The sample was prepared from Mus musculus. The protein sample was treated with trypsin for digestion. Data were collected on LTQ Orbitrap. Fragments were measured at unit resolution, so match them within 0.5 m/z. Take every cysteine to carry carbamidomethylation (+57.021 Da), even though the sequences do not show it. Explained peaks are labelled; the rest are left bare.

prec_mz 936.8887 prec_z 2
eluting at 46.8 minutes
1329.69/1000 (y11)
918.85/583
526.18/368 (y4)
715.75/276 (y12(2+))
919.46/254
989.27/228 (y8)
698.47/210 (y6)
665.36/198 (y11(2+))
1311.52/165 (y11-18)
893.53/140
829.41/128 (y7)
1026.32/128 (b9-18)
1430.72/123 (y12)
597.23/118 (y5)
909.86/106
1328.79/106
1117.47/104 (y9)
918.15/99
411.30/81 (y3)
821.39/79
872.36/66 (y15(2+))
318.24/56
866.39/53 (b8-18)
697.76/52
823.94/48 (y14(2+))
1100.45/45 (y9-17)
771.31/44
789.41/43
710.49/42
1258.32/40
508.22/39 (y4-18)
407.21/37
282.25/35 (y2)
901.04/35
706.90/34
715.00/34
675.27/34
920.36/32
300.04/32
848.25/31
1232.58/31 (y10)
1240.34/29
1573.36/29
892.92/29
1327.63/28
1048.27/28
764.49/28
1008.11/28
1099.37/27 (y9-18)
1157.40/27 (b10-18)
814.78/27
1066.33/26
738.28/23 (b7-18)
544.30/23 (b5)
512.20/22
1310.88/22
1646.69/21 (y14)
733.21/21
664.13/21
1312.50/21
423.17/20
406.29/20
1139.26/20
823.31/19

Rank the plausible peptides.
  EPSETPDQCMTADETR[Label:13C(6)]	99%